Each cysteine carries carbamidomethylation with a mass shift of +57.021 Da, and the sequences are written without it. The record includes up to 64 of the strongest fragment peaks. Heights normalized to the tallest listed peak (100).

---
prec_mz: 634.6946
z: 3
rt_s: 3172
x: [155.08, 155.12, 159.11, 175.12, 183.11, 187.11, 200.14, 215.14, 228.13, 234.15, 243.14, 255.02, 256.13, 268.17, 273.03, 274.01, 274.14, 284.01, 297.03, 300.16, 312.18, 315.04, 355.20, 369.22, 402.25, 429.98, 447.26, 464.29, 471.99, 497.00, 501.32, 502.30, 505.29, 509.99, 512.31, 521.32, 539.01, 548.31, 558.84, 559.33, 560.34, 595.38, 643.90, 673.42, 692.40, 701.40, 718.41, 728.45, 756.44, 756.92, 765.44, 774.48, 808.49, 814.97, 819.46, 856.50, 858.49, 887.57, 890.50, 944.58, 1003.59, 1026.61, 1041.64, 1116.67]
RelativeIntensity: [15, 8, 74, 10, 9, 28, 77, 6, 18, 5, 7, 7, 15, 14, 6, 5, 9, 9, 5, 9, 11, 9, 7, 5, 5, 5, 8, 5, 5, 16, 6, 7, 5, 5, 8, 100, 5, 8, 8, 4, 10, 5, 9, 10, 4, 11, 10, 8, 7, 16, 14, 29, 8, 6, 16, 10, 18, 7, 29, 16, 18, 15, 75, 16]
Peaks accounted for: y1 (175.12), y2 (312.18), y4 (548.31), y6 (718.41), y7 (819.46), y8 (890.50), y9 (1003.59), y9++ (502.30), y10 (1116.67), y10++ (558.84), y12++ (643.90), y13++ (701.40), y14++ (765.44), y15++ (814.97), y16++ (858.49), b2 (187.11), b3 (274.14), y13-H2O++ (692.40), y14-H2O++ (756.44), y14-NH3++ (756.92), b3-H2O (256.13), b4-H2O (355.20), a2 (159.11)
Matches: {"SVSVQDGILLATGLHVHR": "99%"}
Chemical formula: C83H140N26O25
Precursor mass error: +7.2 ppm
Share of listed intensity explained: 38%
Source protein: Retinoic acid receptor RXR-gamma (RXRG, P48443)
Protein positions: 318-335
Measured neutral mass: 1901.062 Da
Residues whose order the peaks leave open: S1-V2, G7-I8, G13-L14, H15-V16

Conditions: Source organism: Homo sapiens. Enzymatic digestion was performed using trypsin. The fragments were produced by HCD.